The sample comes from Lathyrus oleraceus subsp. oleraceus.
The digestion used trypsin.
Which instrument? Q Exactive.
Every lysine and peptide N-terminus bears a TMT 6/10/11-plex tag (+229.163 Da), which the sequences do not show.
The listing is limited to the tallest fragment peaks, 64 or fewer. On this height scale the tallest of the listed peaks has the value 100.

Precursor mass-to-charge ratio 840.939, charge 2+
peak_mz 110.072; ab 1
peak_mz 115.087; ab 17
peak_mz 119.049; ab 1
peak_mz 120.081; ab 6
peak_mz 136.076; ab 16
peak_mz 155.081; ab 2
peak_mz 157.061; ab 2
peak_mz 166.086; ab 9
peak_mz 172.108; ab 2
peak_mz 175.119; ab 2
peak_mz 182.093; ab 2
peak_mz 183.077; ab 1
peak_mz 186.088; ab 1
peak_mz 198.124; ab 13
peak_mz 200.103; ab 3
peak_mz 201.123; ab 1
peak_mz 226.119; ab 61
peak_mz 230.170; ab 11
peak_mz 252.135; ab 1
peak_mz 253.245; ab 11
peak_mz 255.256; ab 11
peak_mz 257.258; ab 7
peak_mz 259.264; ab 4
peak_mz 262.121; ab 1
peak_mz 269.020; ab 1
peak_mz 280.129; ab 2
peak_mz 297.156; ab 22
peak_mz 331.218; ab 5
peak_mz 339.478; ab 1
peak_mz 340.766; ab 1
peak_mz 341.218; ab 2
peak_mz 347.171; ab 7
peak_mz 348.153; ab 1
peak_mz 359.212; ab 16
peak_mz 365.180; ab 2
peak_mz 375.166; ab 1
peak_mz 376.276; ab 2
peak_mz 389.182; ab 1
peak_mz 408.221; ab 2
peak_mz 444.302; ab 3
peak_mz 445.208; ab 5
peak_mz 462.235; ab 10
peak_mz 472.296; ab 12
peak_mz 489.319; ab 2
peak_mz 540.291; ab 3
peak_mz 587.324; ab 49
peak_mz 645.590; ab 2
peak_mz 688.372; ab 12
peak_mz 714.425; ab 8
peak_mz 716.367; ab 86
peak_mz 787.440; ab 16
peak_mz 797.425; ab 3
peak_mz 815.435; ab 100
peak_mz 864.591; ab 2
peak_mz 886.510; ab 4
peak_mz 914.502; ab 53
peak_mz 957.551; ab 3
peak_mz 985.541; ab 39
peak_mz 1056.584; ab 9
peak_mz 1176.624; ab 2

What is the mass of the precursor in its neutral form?
By the relation M = (m/z − 1.00728) × 2, M is 1679.863 Da.

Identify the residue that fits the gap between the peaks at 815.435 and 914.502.
The match is valine (V): gap 99.067, residue mass 99.068.

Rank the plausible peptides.
ELDEVVAAYPQAF
Posterior probability: 99%
Close rivals: -

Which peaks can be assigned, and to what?
imm. F = 120.08, imm. Y = 136.08, y1 = 166.09, internal-QA-CO = 172.11, internal-PQ-CO = 198.12, internal-QA = 200.10, internal-PQ = 226.12, cleaved tag = 230.17, internal-PQA = 297.16, a1 = 331.22, internal-VVAA = 341.22, y3-H2O = 347.17, y3-NH3 = 348.15, b1 = 359.21, y3 = 365.18, internal-YPQ = 389.18, a2 = 444.30, y4-NH3 = 445.21, y4 = 462.24, b2 = 472.30, b3 = 587.32, a4 = 688.37, b4 = 716.37, a5 = 787.44, b5-H2O = 797.43, b5 = 815.44, a6 = 886.51, b6 = 914.50, a7 = 957.55, b7 = 985.54, b8 = 1056.58

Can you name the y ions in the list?
y1, y3 and y4.

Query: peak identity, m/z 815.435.
The signal at m/z 815.435 is annotated b5: the first 5 residues (ELDEV), charge 1+.

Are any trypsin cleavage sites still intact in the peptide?
Zero missed sites.

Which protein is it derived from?
Ribulose bisphosphate carboxylase small subunit, chloroplastic 3 (RBCS.3A, P07689, Pisum sativum), residues 143 to 155 (not unique: other genes encoding it, 5).